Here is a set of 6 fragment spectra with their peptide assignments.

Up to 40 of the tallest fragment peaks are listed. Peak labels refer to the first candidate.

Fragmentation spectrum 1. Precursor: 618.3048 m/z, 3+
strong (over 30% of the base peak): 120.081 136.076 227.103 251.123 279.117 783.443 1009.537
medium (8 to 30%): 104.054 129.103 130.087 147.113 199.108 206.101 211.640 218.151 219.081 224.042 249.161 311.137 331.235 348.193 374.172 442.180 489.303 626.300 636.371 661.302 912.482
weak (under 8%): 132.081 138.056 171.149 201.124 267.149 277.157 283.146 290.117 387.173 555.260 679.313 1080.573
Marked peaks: 147.11 -> y1 +K; 218.15 -> y2 +A; 331.24 -> y3 +I; 489.30 -> y5 +GT; 636.37 -> y6 +F; 783.44 -> y7 +F; 912.48 -> y8 +E; 1009.54 -> y9 +P; 1080.57 -> y10 +A; 279.12 -> b2 +MF; 442.18 -> b3 +Y; 555.26 -> b4 +L; 626.30 -> b5 +A; 129.10 -> y1-H2O; 130.09 -> y1-NH3; 201.12 -> y2-NH3; 251.12 -> a2; 199.11 -> int(PE-CO); 219.08 -> int(AM[+15.9949]); 227.10 -> int(PE); 249.16 -> int(YL-CO); 277.16 -> int(YL); 283.15 -> int(FY-CO); 290.12 -> int(AM[+15.9949]A); 311.14 -> int(FY); 348.19 -> int(YLA); 374.17 -> int(PEF); 387.17 -> int(AM[+15.9949]AP); 679.31 -> int(PEFFGT); 104.05 -> imm M; 120.08 -> imm F; 136.08 -> imm Y
Match: MFYLAM[+15.9949]APEFFGTIAK (99%)
Precursor error: -0.7 ppm | Share of listed intensity explained: 90% | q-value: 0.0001 | Organism: Bacillus subtilis | Stretches of unproven order: M1-F2, G12-T13

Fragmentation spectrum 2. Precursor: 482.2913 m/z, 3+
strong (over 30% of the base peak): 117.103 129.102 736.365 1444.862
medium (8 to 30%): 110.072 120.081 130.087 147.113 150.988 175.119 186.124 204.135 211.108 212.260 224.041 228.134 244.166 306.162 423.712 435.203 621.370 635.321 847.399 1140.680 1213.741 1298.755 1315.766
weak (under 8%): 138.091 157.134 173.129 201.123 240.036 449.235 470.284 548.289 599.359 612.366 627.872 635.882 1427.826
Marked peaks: 147.11 -> y1 +K; 204.14 -> y2 +G; 449.24 -> y5 +SGT; 201.12 -> b2 +LS; 1140.68 -> b11; 621.37 -> b12²⁺ +T; 1298.76 -> b13 +G; 129.10 -> y1-H2O; 130.09 -> y1-NH3; 186.12 -> y2-H2O; 612.37 -> b12-H2O²⁺; 173.13 -> a2; 1444.86 -> precursor
Match: LSRRLGISLSGTGK (90%)
Precursor error: -0.1 ppm | Share of listed intensity explained: 43% | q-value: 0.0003 | Organism: Bacillus subtilis | Stretches of unproven order: L1-S2, R3-L9, S10-G11

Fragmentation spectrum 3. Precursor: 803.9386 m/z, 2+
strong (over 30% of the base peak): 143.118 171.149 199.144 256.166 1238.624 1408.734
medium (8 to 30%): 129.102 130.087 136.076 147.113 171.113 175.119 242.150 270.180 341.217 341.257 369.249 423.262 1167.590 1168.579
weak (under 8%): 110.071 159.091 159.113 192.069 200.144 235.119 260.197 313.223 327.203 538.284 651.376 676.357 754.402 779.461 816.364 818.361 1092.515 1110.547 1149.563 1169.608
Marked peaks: 147.11 -> y1 +K; 260.20 -> y2 +L; 423.26 -> y3 +Y; 538.28 -> y4 +D; 651.38 -> y5 +I; 779.46 -> y6 +K; 1167.59 -> y10; 1238.62 -> y11 +A; 676.36 -> y12²⁺ +I; 1408.73 -> y13 +G; 754.40 -> y14²⁺ +V; 199.14 -> b2 +VV; 256.17 -> b3 +G; 369.25 -> b4 +I; 129.10 -> y1-H2O; 130.09 -> y1-NH3; 1149.56 -> y10-H2O; 171.15 -> a2; 341.26 -> a4; 143.12 -> int(GI-CO); 171.11 -> int(GI); 242.15 -> int(GIA); 270.18 -> int(VGI); 341.22 -> int(VGIA); 136.08 -> imm Y
Match: VVGIAGSDEKIDYLK (99%)
Precursor error: +0.8 ppm | Share of listed intensity explained: 87% | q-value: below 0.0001 | Organism: Bacillus subtilis | Stretches of unproven order: G6-E9

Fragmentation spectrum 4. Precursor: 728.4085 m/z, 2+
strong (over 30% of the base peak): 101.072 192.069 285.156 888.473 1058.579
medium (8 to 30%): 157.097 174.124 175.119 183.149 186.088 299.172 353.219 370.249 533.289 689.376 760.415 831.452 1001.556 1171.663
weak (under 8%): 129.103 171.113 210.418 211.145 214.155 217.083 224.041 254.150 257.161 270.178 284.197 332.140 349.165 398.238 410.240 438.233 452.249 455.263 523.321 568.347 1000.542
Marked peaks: 175.12 -> y1 +R; 349.17 -> y2 +C[+71.0371]; 533.29 -> y4 +AI; 689.38 -> y6 +GV; 760.42 -> y7 +A; 831.45 -> y8 +A; 888.47 -> y9 +G; 1001.56 -> y10 +L; 1058.58 -> y11 +G; 1171.66 -> y12 +I; 157.10 -> b2 +VG; 285.16 -> b3 +Q; 398.24 -> b4 +I; 455.26 -> b5 +G; 568.35 -> b6 +L; 332.14 -> y2-NH3; 438.23 -> b5-NH3; 129.10 -> a2; 257.16 -> a3; 370.25 -> a4; 171.11 -> int(IG); 186.09 -> int(GQ); 284.20 -> int(IGL); 299.17 -> int(GQI); 101.07 -> imm Q
Match: VGQIGLGAAGVAIC[+71.0371]R (90%)
Organism: Bacillus subtilis

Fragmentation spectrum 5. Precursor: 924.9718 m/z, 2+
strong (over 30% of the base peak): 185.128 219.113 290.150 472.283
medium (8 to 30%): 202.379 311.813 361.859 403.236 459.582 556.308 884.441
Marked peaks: 472.28 -> y4; 884.44 -> y8; 219.11 -> b2 +FA; 290.15 -> b3 +A; 403.24 -> b4 +I; 185.13 -> int(AI)
Match: FAAIIQTGYPDEAPEVK (90%)
Precursor error: -0.8 ppm | Share of listed intensity explained: 76% | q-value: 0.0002 | Organism: Bacillus subtilis | Stretches of unproven order: F1-A2, I5-Y9, P10-A13, P14-K17

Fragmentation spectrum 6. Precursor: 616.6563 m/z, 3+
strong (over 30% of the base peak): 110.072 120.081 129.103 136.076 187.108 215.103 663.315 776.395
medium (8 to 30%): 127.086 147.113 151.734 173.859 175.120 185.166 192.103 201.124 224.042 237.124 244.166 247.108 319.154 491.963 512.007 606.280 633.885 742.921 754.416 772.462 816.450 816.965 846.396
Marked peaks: 147.11 -> y1 +K; 606.28 -> y5; 663.32 -> y6 +G; 776.40 -> y7 +L; 846.40 -> b9; 129.10 -> y1-H2O; 136.08 -> imm Y
Match: VPGETGYAALLLGAEQMK (90%)
Precursor error: -1.5 ppm | Share of listed intensity explained: 29% | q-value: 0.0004 | Organism: Bacillus subtilis | Stretches of unproven order: V1-A9, A14-M17

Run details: Taxon: Bacillus subtilis subsp. subtilis str. 168. The study maps protein–protein interactions in Bacillus subtilis by combining in-cell crosslinking MS, co-fractionation MS and AlphaFold-Multimer structure prediction. In this co-fractionation dataset, lysates of cells crosslinked in vivo with DSSO and of untreated cells (three replicates each) were separated by size exclusion chromatography and fractions analysed by label-free LC-MS/MS to compare co-elution profiles. The digesting enzyme was trypsin. Note that the instrument was Q Exactive.